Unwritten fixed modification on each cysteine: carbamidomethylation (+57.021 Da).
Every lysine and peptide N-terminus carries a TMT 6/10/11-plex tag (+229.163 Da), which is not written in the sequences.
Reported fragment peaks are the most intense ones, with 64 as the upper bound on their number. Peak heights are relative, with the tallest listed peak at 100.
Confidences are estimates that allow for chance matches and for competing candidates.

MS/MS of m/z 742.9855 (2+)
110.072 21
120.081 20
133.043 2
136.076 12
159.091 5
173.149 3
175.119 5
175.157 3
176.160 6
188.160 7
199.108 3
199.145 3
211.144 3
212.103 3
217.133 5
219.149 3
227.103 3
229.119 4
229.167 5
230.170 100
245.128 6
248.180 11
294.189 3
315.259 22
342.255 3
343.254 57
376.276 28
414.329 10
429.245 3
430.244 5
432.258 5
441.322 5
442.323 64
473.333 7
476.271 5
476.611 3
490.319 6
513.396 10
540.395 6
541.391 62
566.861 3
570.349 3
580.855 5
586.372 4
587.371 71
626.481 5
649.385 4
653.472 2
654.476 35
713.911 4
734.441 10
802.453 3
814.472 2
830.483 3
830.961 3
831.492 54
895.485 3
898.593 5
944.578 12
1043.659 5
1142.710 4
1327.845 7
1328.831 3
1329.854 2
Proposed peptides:
* LVVLPFPNK (confident, 99%)
Calculated monoisotopic mass: 1483.9532 Da | Precursor mass error: +2.2 ppm | Explained intensity: 76% | Backbone bonds with an ion: 8 of 8 | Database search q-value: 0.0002 | Protein match: Fetuin B (FETUB, A0A8C0NZ33) | Taxon: Canis lupus | Measured neutral mass: 1483.956 Da | Order not shown by the fragments: none
Ions assigned: 376.276 y1, 490.319 y2, 587.371 y3, 734.441 y4, 831.492 y5, 944.578 y6, 1142.710 y8, 343.254 b1, 442.323 b2, 541.391 b3, 654.476 b4, 898.593 b6, 570.349 y3-NH3, 814.472 y5-NH3, 315.259 a1, 414.329 a2, 513.396 a3, 626.481 a4, 199.145 internal VV, 211.144 internal LP, 212.103 internal PN, 217.133 internal PF-CO, 245.128 internal PF, 120.081 imm(F), 230.170 tag ion

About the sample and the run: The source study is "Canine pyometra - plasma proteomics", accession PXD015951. The sample analysed here came from Canis lupus familiaris. Conditions of this sample: material: blood plasma. Proteolysis was carried out with trypsin. Data acquired on Q Exactive Plus.